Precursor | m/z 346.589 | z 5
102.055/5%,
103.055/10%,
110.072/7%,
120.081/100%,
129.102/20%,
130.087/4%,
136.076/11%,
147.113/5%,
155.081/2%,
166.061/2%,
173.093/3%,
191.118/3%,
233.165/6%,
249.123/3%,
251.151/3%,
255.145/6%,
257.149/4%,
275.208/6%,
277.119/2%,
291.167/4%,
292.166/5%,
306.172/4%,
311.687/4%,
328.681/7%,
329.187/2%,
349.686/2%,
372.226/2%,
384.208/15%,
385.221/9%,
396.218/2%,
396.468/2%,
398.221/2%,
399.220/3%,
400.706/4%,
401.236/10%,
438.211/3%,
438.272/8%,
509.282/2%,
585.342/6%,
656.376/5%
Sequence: FIHGKDVFEAFYKK
Confidence: confident
Alternative assignments: none close
Modified residues: none; Backbone bonds with an ion: 8 of 13; Protein match: Cullin-4A (CUL4A, Q13619); Position in protein: 442-455; Protein's organism: Homo sapiens; Precursor neutral mass: 1727.909 Da; Order not shown by the fragments: F1-H3, G4-D6, F8-E9
Identified fragments:
mz,ion
102.055,immonium E
110.072,immonium H
120.081,immonium F
129.102,y1-H2O
130.087,y1-NH3
136.076,immonium Y
147.113,y1
233.165,a2
249.123,int. FE-CO
251.151,int. IH
275.208,y2
277.119,int. FE
292.166,int. YK
349.686,b6²⁺
384.208,y6-H2O²⁺
398.221,b3
399.220,b7²⁺
438.211,int. HGKD
438.272,y3
585.342,y4
656.376,y5

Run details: Organism of origin: Homo sapiens. Digestion of the proteins employed trypsin. Ion dissociation was performed by HCD.